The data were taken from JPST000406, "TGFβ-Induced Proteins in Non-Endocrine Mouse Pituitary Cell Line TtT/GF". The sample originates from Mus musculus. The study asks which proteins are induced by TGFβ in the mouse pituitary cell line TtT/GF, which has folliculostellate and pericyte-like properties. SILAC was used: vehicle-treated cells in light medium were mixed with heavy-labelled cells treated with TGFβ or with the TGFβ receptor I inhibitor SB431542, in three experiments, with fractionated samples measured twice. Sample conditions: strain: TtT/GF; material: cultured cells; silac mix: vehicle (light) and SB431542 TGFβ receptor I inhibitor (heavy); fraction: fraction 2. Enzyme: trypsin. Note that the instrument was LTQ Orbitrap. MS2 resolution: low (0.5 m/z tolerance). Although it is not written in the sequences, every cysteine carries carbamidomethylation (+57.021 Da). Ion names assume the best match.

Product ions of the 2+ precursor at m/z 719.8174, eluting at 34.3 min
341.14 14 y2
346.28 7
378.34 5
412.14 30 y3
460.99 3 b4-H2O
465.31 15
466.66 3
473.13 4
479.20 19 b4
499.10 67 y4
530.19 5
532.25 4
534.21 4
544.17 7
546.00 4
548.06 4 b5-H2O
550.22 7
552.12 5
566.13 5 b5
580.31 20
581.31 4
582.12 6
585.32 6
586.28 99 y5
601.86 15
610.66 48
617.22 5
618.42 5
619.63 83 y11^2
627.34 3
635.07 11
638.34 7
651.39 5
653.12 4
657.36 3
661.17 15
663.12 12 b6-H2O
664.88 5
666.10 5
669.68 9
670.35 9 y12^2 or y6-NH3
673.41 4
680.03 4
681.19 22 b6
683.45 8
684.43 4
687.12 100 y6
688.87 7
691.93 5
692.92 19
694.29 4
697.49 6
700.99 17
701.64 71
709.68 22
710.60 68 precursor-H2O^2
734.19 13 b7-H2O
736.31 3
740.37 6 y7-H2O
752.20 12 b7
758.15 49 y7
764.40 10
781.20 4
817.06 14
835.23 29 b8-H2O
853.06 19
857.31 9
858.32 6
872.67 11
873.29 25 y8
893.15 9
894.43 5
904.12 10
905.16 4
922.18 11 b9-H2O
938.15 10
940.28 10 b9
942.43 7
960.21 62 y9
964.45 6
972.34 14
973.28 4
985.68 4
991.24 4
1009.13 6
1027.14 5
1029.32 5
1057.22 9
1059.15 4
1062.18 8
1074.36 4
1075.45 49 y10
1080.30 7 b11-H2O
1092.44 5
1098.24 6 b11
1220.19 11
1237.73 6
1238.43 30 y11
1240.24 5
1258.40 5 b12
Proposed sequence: VTYDSDATSSACR[+6.0201] - 0.99
Modifications: a heavy SILAC label on R13
Formula: C50[13C]6H89N17O25S
Precursor mass error: +4.5 ppm
Intensity explained: 57%
Bonds covered: 11 of 12
Observed mass: 1437.620 Da
Order taken from the database: V1-T2